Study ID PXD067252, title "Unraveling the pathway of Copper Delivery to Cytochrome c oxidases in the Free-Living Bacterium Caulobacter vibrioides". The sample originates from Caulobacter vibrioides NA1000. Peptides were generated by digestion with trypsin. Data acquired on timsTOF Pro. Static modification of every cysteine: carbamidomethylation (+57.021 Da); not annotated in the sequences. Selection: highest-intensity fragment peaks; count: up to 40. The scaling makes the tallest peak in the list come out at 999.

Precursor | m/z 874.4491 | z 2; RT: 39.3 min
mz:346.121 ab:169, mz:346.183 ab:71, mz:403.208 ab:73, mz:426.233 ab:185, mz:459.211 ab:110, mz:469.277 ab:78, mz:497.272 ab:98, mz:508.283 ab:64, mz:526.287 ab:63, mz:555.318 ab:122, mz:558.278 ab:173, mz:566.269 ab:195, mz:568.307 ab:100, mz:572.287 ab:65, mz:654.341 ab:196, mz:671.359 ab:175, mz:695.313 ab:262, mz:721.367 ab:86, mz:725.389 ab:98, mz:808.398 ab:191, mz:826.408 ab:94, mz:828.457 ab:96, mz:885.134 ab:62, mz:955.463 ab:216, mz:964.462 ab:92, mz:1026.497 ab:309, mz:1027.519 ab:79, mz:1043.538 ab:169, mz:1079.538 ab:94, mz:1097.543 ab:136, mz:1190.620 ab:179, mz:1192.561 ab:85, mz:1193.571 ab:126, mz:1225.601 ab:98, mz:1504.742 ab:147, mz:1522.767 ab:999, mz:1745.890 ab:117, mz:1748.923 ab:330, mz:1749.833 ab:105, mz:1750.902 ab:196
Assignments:
721.367	y6
964.462	y8
1190.620	y10
346.121	b3
459.211	b4
558.278	b5
671.359	b6
1027.519	b9
Interpretation: DTEIVLLDQAQM(ox)TVR
ID confidence: high, 90%
Mods: oxidation on M12
Molecular formula: C73H126N20O27S
Calculated monoisotopic mass: 1746.8822 Da
Intensity explained: 17%
Cleavages seen: 6 of 14
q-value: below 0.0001
Protein match: Aminopeptidase N (pepN, P37893)
Location: 501-515
Residues whose order the peaks leave open: D1-E3, D8-Q9, A10-R15